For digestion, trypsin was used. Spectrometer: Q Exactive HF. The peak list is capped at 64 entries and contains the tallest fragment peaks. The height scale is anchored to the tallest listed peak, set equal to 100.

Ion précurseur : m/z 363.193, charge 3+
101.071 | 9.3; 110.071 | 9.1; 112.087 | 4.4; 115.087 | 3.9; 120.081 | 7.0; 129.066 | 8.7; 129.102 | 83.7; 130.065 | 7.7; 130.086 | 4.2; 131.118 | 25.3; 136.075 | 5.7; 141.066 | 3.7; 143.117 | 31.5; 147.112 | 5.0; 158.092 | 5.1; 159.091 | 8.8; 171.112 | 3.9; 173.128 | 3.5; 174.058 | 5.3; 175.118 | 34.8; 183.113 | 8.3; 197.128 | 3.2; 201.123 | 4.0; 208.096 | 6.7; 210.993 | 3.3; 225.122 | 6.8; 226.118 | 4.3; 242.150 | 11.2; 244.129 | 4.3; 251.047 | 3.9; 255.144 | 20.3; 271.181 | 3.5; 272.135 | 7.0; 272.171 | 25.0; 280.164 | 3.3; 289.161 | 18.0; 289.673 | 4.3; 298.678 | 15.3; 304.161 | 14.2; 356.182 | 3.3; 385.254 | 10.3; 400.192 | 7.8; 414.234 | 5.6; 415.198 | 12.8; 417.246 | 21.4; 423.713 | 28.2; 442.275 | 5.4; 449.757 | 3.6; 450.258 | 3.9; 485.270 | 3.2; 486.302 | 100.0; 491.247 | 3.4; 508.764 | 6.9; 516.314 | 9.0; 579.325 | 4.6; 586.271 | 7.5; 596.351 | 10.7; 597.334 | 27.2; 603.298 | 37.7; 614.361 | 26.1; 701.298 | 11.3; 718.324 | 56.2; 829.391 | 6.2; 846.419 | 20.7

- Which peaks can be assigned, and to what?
  175.118: y_1+, 289.161: y_2+, 603.298: y_4+, 718.324: y_5+, 846.419: y_6+, 423.713: y_6++, 508.764: y_8++, 129.066: b_2+, 242.150: b_3+, 485.270: b_5+, 158.092: y_1-NH3+, 272.135: y_2-NH3+, 400.192: y_3-NH3+, 586.271: y_4-NH3+, 701.298: y_5-NH3+, 829.391: y_6-NH3+, 415.198: y_6-NH3++, 101.071: a_2+, 414.234: GIKD internal, 112.087: imm. R-NH3, 159.091: imm. W

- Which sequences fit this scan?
  AGIKDWQNR 0.99

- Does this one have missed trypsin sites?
  1 altogether: after K4.

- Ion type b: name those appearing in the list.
  b2, b3 and b5.

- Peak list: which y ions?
  y1, y2, y4, y5, y6 and y8.

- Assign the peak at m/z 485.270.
  The m/z 485.270 peak is b_5+, meaning the first 5 residues (AGIKD), charge 1+.